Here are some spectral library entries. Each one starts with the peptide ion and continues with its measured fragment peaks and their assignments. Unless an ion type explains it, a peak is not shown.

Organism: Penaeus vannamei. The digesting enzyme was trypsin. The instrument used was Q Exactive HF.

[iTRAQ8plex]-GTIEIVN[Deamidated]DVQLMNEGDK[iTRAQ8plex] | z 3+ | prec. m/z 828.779
101.071 = 19.96 (Q immonium); 330.128 = 41.24 (internal VN[Deamidated]D); 362.229 = 24.13 (b1); 451.316 = 86.20 (y1); 463.281 = 18.73 (b2); 566.340 = 16.07 (y2); 576.363 = 27.03 (b3); 623.366 = 55.66 (y3)
705.407 = 96.90 (b4); 818.491 = 100.00 (b5); 866.451 = 42.56 (y5); 917.558 = 70.93 (b6); 997.487 = 29.84 (y6); 1092.552 = 16.64 (y7-H2O); 1147.615 = 52.56 (b8); 1246.692 = 20.58 (b9)
1374.733 = 18.06 (b10)
Confidence in the match: 95%

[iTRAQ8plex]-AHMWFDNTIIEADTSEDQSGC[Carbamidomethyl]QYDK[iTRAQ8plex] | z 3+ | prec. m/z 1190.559
110.071 = 16.99 (H immonium); 133.043 = 9.87 (C(cam) immonium); 136.075 = 29.47 (Y immonium); 243.133 = 9.30 (internal IE); 376.245 = 24.32 (b1); 451.315 = 69.78 (y1); 513.306 = 19.18 (b2); 546.765 = 19.40 (b6++)
566.344 = 23.22 (y2); 603.786 = 20.40 (b7++); 644.348 = 25.29 (b3); 645.304 = 100.00 (y8++); 654.309 = 60.01 (b8++); 701.849 = 17.47 (b9-H2O++); 710.852 = 14.17 (b9++); 729.411 = 17.66 (y3)
830.429 = 13.94 (b4); 977.494 = 11.27 (b5); 1074.517 = 27.05 (y6); 1092.523 = 12.02 (b6); 1161.546 = 22.61 (y7); 1289.614 = 17.43 (y8); 1307.603 = 9.66 (b8); 1420.687 = 10.59 (b9)
Confidence in the match: 99%

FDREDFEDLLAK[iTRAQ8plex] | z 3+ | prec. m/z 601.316
102.055 = 23.41 (E immonium); 235.108 = 6.32 (a2); 451.315 = 87.01 (y1); 522.353 = 97.27 (y2); 527.705 = 12.41 (b8++); 635.438 = 22.66 (y3); 663.270 = 21.08 (b5); 792.315 = 8.39 (b6-H2O)
810.331 = 9.25 (b6); 939.377 = 9.88 (b7); 1054.410 = 100.00 (b8); 1167.496 = 28.69 (b9)
Confidence in the match: 99%

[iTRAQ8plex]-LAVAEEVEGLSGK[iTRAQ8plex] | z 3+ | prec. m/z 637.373
102.056 = 42.86 (E immonium); 418.294 = 40.64 (b1); 451.316 = 48.06 (y1); 489.331 = 27.09 (b2); 508.338 = 60.40 (y2); 588.400 = 53.44 (b3); 595.370 = 100.00 (y3); 659.438 = 39.38 (b4)
765.476 = 26.65 (y5); 788.482 = 41.50 (b5); 917.523 = 72.03 (b6); 1016.590 = 18.14 (b7); 1202.661 = 27.31 (b9)
Confidence in the match: 99%

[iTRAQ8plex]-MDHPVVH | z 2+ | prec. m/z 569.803
110.071 = 100.00 (H immonium); 156.077 = 94.00 (y1); 237.134 = 9.30 (y2-H2O); 255.145 = 34.93 (y2); 305.210 = 26.98 (intact tag); 393.199 = 9.76 (b4++); 436.250 = 9.68 (b1); 442.732 = 17.03 (b5++)
551.274 = 43.07 (b2); 660.342 = 10.30 (a3); 688.337 = 44.61 (b3); 884.460 = 9.52 (b5)
Confidence in the match: 98%